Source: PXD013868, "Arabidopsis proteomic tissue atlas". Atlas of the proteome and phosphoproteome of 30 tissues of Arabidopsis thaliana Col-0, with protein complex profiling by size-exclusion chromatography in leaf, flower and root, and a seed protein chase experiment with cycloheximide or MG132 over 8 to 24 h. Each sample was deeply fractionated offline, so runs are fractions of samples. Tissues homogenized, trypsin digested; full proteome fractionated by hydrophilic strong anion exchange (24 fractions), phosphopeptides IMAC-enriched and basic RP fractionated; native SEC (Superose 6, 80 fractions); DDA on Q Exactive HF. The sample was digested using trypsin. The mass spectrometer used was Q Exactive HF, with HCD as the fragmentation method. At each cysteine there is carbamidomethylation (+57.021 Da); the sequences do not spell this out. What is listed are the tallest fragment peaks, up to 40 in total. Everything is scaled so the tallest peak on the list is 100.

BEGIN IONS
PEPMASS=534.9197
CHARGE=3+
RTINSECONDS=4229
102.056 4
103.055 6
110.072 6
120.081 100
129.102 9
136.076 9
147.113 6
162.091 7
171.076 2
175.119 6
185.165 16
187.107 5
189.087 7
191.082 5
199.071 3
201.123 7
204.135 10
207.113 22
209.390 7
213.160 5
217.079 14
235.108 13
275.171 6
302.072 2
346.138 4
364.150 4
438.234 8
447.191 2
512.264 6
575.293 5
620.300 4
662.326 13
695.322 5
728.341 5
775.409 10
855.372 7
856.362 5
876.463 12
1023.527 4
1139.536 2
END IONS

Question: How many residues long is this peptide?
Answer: The peptide is 14 residues long.

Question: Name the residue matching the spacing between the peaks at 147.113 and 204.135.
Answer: Here the gap is 57.022, a match for glycine (G) with its residue mass of 57.021.

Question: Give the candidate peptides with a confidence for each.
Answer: FSETDFTLSHYAGK
Confidence: 0.99
Alternative assignments: none found

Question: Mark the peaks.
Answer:
120.08	Imm-F
207.11	a2
235.11	b2
662.33	y6
876.46	y8
775.41	y7
204.14	y2
136.08	Imm-Y
129.10	y1-H2O
438.23	y4
201.12	internal LS
275.17	y3
147.11	y1
110.07	Imm-H
512.26	y9^2
575.29	y5
187.11	y2-NH3
728.34	y13^2
1023.53	y9
102.06	Imm-E
620.30	y11^2
364.15	b3
346.14	b3-H2O
447.19	b4-H2O

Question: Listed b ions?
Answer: b2 and b3.

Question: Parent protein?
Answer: Myosin-15 (XI-I, Q0WPU1), residues 544 to 557; number of other genes with the same peptide: 3.

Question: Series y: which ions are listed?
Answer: y1, y2, y3, y4, y5, y6, y7, y8, y9, y11 and y13.